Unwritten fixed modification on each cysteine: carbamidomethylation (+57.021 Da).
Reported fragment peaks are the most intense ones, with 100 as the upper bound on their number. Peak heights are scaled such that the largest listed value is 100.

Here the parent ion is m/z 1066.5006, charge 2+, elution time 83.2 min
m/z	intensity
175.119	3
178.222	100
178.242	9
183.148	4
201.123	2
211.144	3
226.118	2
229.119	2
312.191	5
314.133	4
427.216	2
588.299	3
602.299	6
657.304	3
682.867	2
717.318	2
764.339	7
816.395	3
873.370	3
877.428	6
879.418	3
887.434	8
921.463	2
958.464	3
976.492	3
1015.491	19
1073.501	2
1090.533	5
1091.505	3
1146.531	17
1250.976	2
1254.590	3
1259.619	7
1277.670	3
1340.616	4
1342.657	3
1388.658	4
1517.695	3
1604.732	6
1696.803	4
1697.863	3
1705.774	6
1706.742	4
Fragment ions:
175.12	y1
602.30	y5
717.32	y6
816.40	y7
887.43	y8
958.46	y9
1015.49	y10
1146.53	y11
1259.62	y12
1388.66	y13
1517.70	y14
1604.73	y15
1705.77	y16
314.13	b3
427.22	b4
873.37	b8
312.19	internal PIT
657.30	internal PITSEE
Shortlist:
1. TDPITSEEIMGAAVDNNQAR (prob. 99%)
Calculated monoisotopic mass: 2130.9852 Da; Bond coverage: 14 of 19; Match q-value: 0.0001; Residues the ladder does not order: T1-P3, N16-A19

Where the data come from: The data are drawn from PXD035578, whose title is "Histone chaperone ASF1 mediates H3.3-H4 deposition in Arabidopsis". Biological source: Arabidopsis thaliana. Sample details: strain: Col-0; method: IP-MS, 140 min gradient, Orbitrap. Digestion protease: trypsin. Fragmentation method: HCD.